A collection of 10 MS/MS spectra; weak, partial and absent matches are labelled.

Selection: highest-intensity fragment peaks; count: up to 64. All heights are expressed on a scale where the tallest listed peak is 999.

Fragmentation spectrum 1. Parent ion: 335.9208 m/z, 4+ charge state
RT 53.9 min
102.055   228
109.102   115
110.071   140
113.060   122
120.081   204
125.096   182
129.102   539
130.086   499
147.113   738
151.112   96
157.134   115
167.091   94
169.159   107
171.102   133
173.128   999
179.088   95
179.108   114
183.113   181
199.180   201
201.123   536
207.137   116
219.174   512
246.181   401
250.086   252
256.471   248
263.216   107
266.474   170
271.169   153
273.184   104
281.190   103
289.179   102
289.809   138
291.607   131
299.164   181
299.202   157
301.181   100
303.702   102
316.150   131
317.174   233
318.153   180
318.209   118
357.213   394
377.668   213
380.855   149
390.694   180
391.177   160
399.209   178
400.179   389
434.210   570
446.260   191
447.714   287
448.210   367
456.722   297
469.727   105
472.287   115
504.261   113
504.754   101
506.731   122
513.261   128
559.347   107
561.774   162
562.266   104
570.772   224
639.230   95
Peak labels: 173.128 (a2), 147.113 (y1), 129.102 (y1-H2O), 201.123 (b2), 130.086 (y1-NH3), 246.181 (y2), 357.213 (y3-H2O), 448.210 (y8-NH3++), 456.722 (y8++), 447.714 (y8-H2O++), 102.055 (immonium E), 570.772 (y10++), 446.260 (y4), 183.113 (b2-H2O), 561.774 (y10-H2O++), 271.169 (y5-H2O++), 316.150 (b3), 513.261 (y9++), 179.108 (y3-H2O++), 504.261 (y9-H2O++), 559.347 (y5), 562.266 (y10-NH3++), 504.754 (y9-NH3++)
Interpretation: SLDLDSIIAEVK + a calcium ion in place of two protons (+37.947 Da) (site open)
Reliability: 90%
Protein's organism: Homo sapiens

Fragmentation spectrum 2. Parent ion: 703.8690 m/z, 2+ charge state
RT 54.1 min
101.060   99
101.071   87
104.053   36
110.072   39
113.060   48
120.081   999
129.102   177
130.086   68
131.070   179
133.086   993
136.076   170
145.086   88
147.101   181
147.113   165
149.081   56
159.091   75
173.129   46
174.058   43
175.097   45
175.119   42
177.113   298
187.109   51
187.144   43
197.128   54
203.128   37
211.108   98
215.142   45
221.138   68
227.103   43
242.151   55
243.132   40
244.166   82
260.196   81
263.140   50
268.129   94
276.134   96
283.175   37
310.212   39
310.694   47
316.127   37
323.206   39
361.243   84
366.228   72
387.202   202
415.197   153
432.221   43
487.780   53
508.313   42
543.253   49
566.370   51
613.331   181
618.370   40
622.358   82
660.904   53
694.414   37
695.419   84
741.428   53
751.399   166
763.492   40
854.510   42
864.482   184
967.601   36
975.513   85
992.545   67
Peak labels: 120.081 (immonium F), 387.202 (a4), 864.482 (y7), 129.102 (y1-H2O), 751.399 (y6), 147.113 (y1), 415.197 (b4), 211.108 (b2), 268.129 (b3), 101.071 (immonium Q), 975.513 (y8-NH3), 361.243 (y3), 622.358 (y5), 260.196 (y2), 130.086 (y1-NH3), 992.545 (y8), 543.253 (b5), 508.313 (y4)
Interpretation: LN(-nh3)GFQLENFTLK
Reliability: 70%

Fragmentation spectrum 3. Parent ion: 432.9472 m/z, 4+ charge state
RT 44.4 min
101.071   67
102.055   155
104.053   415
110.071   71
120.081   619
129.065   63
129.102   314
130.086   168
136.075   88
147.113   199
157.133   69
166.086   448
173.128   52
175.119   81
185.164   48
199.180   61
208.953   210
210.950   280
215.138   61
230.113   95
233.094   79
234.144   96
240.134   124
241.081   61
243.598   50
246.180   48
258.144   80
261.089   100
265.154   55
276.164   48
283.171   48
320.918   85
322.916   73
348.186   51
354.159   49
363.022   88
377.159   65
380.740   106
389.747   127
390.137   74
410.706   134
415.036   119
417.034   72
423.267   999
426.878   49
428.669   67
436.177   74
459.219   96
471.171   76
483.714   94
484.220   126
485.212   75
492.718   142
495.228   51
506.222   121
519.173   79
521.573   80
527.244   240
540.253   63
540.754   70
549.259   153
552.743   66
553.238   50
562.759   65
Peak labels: 166.086 (y3-NH3++), 104.053 (immonium M), 129.102 (y1-H2O), 147.113 (y1), 130.086 (y1-NH3), 102.055 (immonium E), 549.259 (y9++), 492.718 (y8++), 261.089 (b2), 234.144 (y2), 459.219 (y4-NH3), 230.113 (y4-NH3++), 483.714 (y8-H2O++), 233.094 (a2), 519.173 (b4), 436.177 (y7++), 540.754 (y9-H2O++ 13C), 101.071 (immonium Q), 540.253 (y9-H2O++), 348.186 (y3)
Interpretation: MEEEILLLEDQNSK and a calcium ion in place of two protons (+37.947 Da), position not fixed by the fragments
Reliability: 90%
Protein's organism: Homo sapiens

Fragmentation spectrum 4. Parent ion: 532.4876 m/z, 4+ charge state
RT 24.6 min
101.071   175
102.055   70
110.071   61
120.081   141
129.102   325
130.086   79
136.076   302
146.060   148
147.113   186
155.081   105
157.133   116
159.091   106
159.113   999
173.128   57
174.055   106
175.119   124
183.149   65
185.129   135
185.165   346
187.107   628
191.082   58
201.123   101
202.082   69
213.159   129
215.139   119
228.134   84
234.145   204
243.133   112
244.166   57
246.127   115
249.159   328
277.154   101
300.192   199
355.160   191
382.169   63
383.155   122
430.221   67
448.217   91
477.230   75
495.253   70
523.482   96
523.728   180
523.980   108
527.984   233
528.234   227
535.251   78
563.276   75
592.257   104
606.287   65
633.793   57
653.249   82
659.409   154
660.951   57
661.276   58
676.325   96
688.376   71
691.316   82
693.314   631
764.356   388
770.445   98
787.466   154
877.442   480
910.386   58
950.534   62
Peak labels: 187.107 (y2-NH3), 129.102 (y1-H2O), 527.984 (precursor-H2O++++), 528.234 (precursor-NH3++++), 147.113 (y1), 101.071 (a1), 653.249 (b11-NH3++), 130.086 (y1-NH3), 563.276 (y6), 102.055 (immonium E), 910.386 (b16-NH3++)
Interpretation: QAQQERDELADEIANSSGK, carrying a calcium ion in place of two protons (+37.947 Da) at an undetermined site
Reliability: 30%

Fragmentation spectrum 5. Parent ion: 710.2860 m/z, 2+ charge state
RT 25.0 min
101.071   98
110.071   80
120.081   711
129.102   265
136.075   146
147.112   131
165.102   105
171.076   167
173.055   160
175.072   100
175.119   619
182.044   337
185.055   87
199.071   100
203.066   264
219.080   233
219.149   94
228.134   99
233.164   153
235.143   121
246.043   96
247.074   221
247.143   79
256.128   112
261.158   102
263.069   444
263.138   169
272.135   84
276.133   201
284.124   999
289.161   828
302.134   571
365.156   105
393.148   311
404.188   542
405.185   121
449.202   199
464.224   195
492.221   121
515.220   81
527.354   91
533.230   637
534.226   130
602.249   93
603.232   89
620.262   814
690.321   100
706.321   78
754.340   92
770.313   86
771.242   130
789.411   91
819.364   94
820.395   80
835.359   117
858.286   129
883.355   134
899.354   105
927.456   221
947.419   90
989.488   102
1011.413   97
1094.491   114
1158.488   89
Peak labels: 284.124 (b3-H2O), 289.161 (y2), 620.262 (y5), 120.081 (immonium F), 533.230 (y4), 175.119 (y1), 302.134 (b3), 404.188 (y3), 203.066 (b2), 449.202 (b4), 233.164 (internal FL-CO), 858.286 (y7), 261.158 (internal FL), 175.072 (a2), 219.149 (internal VF-CO), 602.249 (y5-H2O), 603.232 (y5-NH3), 185.055 (b2-H2O), 272.135 (y2-NH3), 515.220 (y4-H2O), 247.143 (internal VF)
Interpretation: DSVFLSC(triox)SEDNR
Reliability: 90%
Formula: C55H86N16O26S
Share of listed intensity explained: 54%
Protein's organism: Homo sapiens
Order not fixed by the main ion series: D1-S2, S6-C7

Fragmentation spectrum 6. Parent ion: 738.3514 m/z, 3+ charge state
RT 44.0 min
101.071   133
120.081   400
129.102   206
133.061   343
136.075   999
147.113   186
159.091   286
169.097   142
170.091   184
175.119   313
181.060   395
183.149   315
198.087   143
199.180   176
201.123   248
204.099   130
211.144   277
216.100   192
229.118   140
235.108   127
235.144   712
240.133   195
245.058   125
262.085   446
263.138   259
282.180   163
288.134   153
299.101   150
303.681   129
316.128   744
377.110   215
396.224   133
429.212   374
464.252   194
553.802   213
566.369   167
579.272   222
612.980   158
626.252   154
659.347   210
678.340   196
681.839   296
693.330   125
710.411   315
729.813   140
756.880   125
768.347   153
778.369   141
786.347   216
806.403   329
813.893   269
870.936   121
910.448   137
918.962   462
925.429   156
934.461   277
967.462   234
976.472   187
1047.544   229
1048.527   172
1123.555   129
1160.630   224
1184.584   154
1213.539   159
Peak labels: 918.962 (y16++), 262.085 (b2), 175.119 (y1), 813.893 (y14++), 967.462 (y17-H2O++), 786.347 (y6), 377.110 (b3), 976.472 (y17++), 612.980 (y16+++), 1184.584 (y10), 768.347 (y6-H2O), 198.087 (b2-CH4SO), 910.448 (y16-NH3++), 101.071 (immonium Q), 756.880 (y13++), 245.058 (b2-NH3)
Interpretation: NM(ox)DPLNDNVATLLH(cam)QSSDR
Reliability: 35%

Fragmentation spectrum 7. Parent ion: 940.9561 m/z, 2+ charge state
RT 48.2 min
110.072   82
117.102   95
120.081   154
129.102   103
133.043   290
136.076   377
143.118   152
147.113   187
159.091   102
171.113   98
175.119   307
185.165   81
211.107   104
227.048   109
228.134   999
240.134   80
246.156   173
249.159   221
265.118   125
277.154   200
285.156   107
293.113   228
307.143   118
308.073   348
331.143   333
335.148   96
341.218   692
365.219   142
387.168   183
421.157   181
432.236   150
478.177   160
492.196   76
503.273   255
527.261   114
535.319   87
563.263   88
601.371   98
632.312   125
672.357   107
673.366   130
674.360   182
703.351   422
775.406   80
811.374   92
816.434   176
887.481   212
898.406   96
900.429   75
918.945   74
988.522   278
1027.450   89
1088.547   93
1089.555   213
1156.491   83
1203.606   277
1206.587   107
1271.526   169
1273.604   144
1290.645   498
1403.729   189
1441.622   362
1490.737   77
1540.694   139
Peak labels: nothing assigned
Interpretation: unidentified

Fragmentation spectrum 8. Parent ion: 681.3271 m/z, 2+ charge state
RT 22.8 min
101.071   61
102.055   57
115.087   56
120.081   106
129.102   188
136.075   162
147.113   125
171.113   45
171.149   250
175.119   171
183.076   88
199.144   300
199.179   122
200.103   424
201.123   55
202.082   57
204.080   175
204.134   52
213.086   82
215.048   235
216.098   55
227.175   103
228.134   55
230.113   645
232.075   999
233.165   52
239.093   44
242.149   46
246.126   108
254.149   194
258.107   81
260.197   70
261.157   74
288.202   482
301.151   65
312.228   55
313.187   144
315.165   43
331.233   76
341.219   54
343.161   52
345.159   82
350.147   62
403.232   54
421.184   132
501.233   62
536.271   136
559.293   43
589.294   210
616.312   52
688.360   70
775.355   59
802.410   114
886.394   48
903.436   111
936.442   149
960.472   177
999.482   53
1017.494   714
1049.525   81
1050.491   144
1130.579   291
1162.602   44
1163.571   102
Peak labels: 232.075 (b2), 1017.494 (y10), 288.202 (y2), 1130.579 (y11), 589.294 (y5), 960.472 (y9), 204.080 (a2), 175.119 (y1), 802.410 (y7), 345.159 (b3), 688.360 (y6), 102.055 (immonium E), 228.134 (internal IGG), 216.098 (internal GGT), 403.232 (y3), 999.482 (y10-H2O), 315.165 (internal TNV)
Interpretation: AC(cam)IGGTNVGEDIR
Reliability: 99%
Formula: C54H92N18O21S
Share of listed intensity explained: 41%
Protein's organism: Homo sapiens
Order not fixed by the main ion series: A1-C2, G5-T6, G9-E10

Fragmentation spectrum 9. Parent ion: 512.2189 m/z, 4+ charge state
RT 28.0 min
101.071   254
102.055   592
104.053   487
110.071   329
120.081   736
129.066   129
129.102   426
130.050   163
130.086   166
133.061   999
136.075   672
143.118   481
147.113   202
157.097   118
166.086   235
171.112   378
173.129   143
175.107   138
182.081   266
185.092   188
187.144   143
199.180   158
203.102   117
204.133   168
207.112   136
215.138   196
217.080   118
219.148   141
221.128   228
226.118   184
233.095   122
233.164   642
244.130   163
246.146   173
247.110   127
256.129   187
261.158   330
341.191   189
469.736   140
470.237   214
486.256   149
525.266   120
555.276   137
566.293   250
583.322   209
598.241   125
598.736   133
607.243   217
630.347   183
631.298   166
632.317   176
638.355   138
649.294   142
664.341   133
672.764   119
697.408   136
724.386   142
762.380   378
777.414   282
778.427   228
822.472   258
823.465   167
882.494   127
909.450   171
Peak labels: 133.061 (y1), 136.075 (immonium Y), 102.055 (immonium E), 104.053 (immonium M), 110.071 (immonium H), 101.071 (immonium Q), 607.243 (y10++), 226.118 (b2-H2O), 244.130 (b2), 486.256 (b4), 555.276 (b5-H2O), 598.736 (y10-NH3++), 598.241 (y10-H2O++), 672.764 (y11++)
Interpretation: DKLESEMEDAYHEHQAN
Reliability: 85%
Formula: C84H124N24O34S
Share of listed intensity explained: 30%
Protein's organism: Homo sapiens
Order not fixed by the main ion series: D1-K2, L3-E4, S5-E6, E8-A16

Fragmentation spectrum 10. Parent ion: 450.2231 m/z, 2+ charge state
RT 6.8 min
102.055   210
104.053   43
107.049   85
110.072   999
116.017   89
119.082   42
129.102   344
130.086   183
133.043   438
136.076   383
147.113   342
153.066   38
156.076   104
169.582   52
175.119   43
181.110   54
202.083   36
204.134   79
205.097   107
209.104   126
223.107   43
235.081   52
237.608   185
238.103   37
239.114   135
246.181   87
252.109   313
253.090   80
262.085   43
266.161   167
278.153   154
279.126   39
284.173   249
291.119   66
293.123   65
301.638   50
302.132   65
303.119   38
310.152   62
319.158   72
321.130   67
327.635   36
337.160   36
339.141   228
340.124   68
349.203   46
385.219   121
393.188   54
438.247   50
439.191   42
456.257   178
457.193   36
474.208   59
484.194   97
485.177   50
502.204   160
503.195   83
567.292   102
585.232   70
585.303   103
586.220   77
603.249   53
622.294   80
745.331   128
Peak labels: 110.072 (immonium H), 129.102 (y1-H2O), 147.113 (y1), 130.086 (y1-NH3), 278.153 (y2), 209.104 (b2), 622.294 (b6), 181.110 (a2), 104.053 (immonium M), 337.160 (b3)
Interpretation: HAQVADMK
Reliability: 45%

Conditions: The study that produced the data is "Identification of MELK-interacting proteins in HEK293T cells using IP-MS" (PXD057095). Material from Homo sapiens was analysed. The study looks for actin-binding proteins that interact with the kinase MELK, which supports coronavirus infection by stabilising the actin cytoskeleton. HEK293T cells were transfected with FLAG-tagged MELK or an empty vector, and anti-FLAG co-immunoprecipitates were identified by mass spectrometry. Sample details: strain: HEK293T; material: cell lysate; extract: anti-FLAG immunoprecipitate, 3×FLAG peptide eluate; time: 48 h after transfection. For digestion, trypsin was used. Note that the data were acquired on Q Exactive HF with HCD fragmentation.